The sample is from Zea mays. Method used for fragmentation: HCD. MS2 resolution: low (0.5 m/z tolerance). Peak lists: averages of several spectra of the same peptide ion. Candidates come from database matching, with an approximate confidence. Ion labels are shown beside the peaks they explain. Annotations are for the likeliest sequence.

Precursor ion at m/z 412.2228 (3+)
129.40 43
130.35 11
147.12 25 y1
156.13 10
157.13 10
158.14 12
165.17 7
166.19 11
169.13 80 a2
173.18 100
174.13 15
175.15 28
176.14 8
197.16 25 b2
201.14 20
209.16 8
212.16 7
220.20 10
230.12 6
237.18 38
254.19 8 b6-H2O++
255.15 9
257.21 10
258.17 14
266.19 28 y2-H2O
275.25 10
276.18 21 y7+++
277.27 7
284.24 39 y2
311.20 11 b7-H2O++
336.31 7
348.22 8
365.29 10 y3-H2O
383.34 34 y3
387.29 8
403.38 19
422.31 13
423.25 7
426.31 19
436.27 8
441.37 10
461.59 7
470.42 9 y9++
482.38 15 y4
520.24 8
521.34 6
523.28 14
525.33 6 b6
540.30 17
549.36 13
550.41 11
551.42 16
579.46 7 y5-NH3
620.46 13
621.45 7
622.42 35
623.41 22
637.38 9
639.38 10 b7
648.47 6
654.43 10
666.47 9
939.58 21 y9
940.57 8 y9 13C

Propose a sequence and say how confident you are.
#1 VPVGGDNNVVHK (0.99)

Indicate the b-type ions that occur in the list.
b2, b6 and b7.

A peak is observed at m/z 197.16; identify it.
At m/z 197.16: b2, corresponding to the first 2 residues (VP), charge 1+.

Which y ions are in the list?
y1, y2, y3, y4, y7 and y9.